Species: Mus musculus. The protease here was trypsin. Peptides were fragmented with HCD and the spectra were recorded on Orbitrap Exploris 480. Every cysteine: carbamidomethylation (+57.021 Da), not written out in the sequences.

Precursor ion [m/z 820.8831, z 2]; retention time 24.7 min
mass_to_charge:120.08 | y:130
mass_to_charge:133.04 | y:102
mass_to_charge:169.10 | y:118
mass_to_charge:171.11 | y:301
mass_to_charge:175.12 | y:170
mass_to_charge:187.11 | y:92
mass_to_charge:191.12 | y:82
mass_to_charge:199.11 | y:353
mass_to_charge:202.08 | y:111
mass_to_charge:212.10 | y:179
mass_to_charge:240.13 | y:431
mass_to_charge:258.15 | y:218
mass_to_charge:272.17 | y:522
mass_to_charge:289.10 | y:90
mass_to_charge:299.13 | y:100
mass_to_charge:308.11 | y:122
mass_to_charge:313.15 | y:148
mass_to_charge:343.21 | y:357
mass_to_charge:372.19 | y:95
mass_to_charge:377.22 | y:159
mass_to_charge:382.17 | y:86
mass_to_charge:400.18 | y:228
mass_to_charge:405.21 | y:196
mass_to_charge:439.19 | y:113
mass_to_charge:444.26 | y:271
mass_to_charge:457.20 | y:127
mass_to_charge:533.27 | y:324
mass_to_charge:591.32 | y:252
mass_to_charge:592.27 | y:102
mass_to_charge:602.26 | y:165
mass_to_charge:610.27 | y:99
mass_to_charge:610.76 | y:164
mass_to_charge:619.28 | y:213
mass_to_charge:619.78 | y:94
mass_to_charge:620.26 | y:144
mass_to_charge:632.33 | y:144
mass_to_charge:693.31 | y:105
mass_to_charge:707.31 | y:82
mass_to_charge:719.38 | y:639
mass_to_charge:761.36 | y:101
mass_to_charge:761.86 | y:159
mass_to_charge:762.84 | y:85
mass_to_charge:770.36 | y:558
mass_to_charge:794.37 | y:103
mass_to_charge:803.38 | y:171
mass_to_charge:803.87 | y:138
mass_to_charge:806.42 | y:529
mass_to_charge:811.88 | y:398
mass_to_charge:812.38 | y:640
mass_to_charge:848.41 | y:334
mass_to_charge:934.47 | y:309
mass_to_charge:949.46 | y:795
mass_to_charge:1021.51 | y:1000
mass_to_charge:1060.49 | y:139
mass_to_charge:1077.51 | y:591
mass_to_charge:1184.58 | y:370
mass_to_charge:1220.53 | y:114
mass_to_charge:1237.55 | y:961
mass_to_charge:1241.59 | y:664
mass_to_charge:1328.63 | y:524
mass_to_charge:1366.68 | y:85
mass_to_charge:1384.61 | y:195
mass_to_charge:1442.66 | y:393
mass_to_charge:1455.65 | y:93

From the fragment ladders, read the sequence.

Precursor m/z 820.8831 at 2+ works out to 1639.752 Da neutral mass.

Stepping through the y ions from the C-terminus, beginning from water plus a proton (19.018):
y1 175.12: +156.10 = R
y2 272.17: +97.05 = P
y3 343.21: +71.04 = A
y4 444.26: +101.05 = T
y5 591.32: +147.06 = F
y6 719.38: +128.06 = Q
y7 806.42: +87.04 = S
y8 934.47: +128.05 = Q
y9 1021.51: +87.04 = S
y10 1184.58: +163.07 = Y
y11 1241.59: +57.01 = G
y12 1328.63: +87.04 = S
y13 1442.66: +114.03 = N
Gap from the last y ion to MH+: 198.10 = a gap that may be P + T (this step gives no order)

Beginning at a proton (1.007), read the b ions from the N-terminus:
b2 199.11: +198.10 = a gap that may be P + T (this step gives no order)
b3 313.15: +114.04 = N
b4 400.18: +87.03 = S
b5 457.20: +57.02 = G
b6 620.26: +163.06 = Y
b7 707.31: +87.05 = S

Sequence with mass gaps: <gap 198.10>NSGYSQSQFTAPR.

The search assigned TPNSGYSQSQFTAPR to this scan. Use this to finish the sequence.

- TP: calculated 198.100, observed 198.10
Total: 1639.759 Da calculated, 1639.752 Da from the precursor.

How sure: good
Fragment ions: [(175.12, "y1"), (272.17, "y2"), (343.21, "y3"), (444.26, "y4"), (591.32, "y5"), (719.38, "y6"), (806.42, "y7"), (934.47, "y8"), (1021.51, "y9"), (1184.58, "y10"), (1241.59, "y11"), (1328.63, "y12"), (1442.66, "y13"), (770.36, "y14++"), (199.11, "b2"), (313.15, "b3"), (400.18, "b4"), (457.20, "b5"), (620.26, "b6"), (707.31, "b7"), (761.36, "y14-H2O++"), (761.86, "y14-NH3++"), (382.17, "b4-H2O"), (439.19, "b5-H2O"), (602.26, "b6-H2O"), (171.11, "a2"), (372.19, "a4"), (811.88, "parent-H2O++"), (812.38, "parent-NH3++"), (169.10, "AP internal"), (202.08, "NS internal"), (212.10, "PN internal"), (299.13, "PNS internal"), (120.08, "imm F")]